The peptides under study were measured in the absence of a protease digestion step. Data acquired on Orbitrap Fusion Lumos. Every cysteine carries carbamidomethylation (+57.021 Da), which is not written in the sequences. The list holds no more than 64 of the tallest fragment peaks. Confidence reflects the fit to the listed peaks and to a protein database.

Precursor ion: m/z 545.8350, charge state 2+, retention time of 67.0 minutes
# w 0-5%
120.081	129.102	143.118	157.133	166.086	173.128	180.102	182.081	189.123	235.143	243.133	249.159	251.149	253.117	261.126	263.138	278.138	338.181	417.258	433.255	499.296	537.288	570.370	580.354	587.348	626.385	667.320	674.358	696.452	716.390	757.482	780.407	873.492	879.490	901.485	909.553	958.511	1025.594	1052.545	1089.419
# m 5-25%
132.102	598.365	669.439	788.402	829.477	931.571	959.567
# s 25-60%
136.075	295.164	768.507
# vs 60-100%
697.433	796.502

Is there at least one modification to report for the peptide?
Negative.

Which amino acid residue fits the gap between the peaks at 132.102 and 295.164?
A difference of 163.062 is observed; it matches tyrosine (Y), residue mass 163.063.

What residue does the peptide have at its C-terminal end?
Leucine or isoleucine (L/I)

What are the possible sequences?
RLQTVVVYL, 99%

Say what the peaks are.
132.102 y1, 136.075 immonium Y, 235.143 internal VY-CO, 263.138 internal VY, 295.164 y2, 499.296 b4, 570.370 a5, 580.354 b5-H2O, 598.365 b5, 669.439 a6, 697.433 b6, 768.507 a7, 796.502 b7, 931.571 a8, 959.567 b8

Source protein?
Cell cycle and apoptosis regulator protein 2 (CCAR2, Q8N163, Homo sapiens), residues 418 to 426.

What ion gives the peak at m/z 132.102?
m/z 132.102 is labelled y1, which refers to the last residue (L), charge 1+.

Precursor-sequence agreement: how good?
+0.7 ppm, based on a calculated m/z of 545.8346.